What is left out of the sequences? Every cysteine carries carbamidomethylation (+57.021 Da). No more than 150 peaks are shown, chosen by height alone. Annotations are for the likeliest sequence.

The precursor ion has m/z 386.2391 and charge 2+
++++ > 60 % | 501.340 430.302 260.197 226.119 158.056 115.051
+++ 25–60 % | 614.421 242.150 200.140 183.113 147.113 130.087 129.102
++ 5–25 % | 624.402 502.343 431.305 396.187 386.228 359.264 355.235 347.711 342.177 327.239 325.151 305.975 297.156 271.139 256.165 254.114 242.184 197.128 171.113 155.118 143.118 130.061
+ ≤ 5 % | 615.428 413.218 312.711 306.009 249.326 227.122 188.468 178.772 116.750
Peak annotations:
m/z 147.113: y(1)+ +K
m/z 260.197: y(2)+ +L
m/z 359.264: y(3)+ +V
m/z 430.302: y(4)+ +A
m/z 501.340: y(5)+ +A
m/z 614.421: y(6)+ +I
m/z 158.056: b(1)+ +(carb)-N
m/z 271.139: b(2)+ +I
m/z 342.177: b(3)+ +A
m/z 413.218: b(4)+ +A
m/z 129.102: y(1)-H2O+
m/z 130.087: y(1)-NH3+
m/z 254.114: b(2)-NH3+
m/z 325.151: b(3)-NH3+
m/z 396.187: b(4)-NH3+
m/z 130.061: a(1)+
m/z 143.118: AV-CO internal
m/z 171.113: AV internal
m/z 242.150: AAV internal
m/z 256.165: IAA internal
m/z 355.235: IAAV internal
m/z 431.305: y(4)+ isotope
m/z 502.343: y(5)+ isotope
m/z 615.428: y(6)+ isotope
Rank 1: (carb)-NIAAVLK - 0.60; or something unlisted - 0.40
Neutral mass: 770.464 Da

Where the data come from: The sample derives from Clostridioides difficile 630. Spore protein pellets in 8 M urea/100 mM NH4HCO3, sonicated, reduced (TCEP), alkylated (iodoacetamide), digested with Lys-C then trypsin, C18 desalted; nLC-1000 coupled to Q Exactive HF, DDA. Sample conditions: strain: 630; material: spores; extract: total spore proteins, urea 8 M. Digest: trypsin. These are HCD spectra acquired on Q Exactive HF.